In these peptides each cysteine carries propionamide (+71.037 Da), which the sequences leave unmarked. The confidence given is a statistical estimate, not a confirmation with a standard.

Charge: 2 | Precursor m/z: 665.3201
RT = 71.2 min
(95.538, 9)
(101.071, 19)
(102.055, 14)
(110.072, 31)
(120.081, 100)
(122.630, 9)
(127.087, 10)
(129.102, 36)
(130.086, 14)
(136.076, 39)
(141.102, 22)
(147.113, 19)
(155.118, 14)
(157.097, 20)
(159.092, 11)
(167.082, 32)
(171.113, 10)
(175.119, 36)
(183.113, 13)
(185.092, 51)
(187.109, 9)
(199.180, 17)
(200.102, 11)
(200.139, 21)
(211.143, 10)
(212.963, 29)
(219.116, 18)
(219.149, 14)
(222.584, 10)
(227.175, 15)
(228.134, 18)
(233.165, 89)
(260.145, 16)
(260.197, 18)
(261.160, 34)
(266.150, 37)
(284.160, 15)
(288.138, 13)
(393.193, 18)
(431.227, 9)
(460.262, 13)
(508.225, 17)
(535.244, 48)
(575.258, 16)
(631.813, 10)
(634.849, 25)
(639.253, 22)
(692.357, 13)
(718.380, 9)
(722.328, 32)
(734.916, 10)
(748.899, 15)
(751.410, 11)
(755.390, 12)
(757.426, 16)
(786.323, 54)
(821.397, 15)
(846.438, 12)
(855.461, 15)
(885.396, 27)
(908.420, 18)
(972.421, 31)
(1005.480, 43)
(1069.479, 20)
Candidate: FLPSVFMDAM[Oxidation]R - very strong
Molecular formula: C60H92N14O16S2 | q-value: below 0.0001 | Protein: DnaJ heat shock protein family (Hsp40) member C13 (DNAJC13, A0AAA9SZH0) | Protein positions: 1958-1968 | Residues the ladder does not order: F1-L2, A9-M10
Fragment ions: {"120.08": "immonium F", "233.17": "a2", "786.32": "y6", "535.24": "y9^2", "1005.48": "y9-64", "266.15": "internal PSV-18", "175.12": "y1", "261.16": "b2", "722.33": "y6-64", "972.42": "y8", "885.40": "y7", "639.25": "y5", "1069.48": "y9", "393.19": "y3", "508.23": "y4", "575.26": "y5-64", "821.40": "y7-64", "284.16": "internal PSV", "431.23": "internal PSVF"}

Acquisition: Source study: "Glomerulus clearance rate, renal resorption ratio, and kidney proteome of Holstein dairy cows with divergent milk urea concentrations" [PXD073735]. Material from Bos taurus was analysed. The sample: strain: German Holstein; material: kidney cortex and medulla; medium: total mixed ration, 15% crude protein. Proteins were subjected to digestion with trypsin. Spectrometer: Q Exactive HF.